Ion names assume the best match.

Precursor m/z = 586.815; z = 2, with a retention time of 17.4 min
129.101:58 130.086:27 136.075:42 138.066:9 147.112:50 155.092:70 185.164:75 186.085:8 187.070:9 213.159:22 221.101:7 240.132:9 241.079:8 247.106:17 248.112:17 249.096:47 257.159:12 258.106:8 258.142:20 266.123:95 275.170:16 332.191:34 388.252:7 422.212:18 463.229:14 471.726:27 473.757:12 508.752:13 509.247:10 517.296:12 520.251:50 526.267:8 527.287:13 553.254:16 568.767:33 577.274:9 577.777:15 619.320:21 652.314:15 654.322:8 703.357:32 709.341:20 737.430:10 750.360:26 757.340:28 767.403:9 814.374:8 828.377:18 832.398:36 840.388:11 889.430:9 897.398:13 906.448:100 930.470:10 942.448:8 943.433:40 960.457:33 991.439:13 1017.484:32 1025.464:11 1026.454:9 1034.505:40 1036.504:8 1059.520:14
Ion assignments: 129.101 y1-H2O, 130.086 y1-NH3, 147.112 y1, 185.164 a2, 213.159 b2, 257.159 y2-H2O, 258.142 y2-NH3, 275.170 y2, 388.252 y3, 471.726 y8-H2O^2+, 517.296 y4, 703.357 y6, 832.398 y7, 942.448 y8-H2O, 943.433 y8-NH3, 960.457 y8, 1059.520 y9
Top candidate: IVQEGEELQK
Probability: 90%
Formula: C50H85N13O19 | Theoretical neutral mass: 1171.6085 Da | Bonds covered: 8 of 9 | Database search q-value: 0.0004 | From protein: DNA repair protein rad-50 (rad-50, O44199) | Protein positions: 825-834 | Organism: Caenorhabditis elegans | Neutral mass: 1171.615 Da | Order not fixed by the main ion series: G5-E6

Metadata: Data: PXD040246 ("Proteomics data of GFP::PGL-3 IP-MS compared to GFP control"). This one is from Caenorhabditis elegans. The peptides come from proteins digested with trypsin. Mass spectrometer Orbitrap Exploris 480, fragmentation HCD.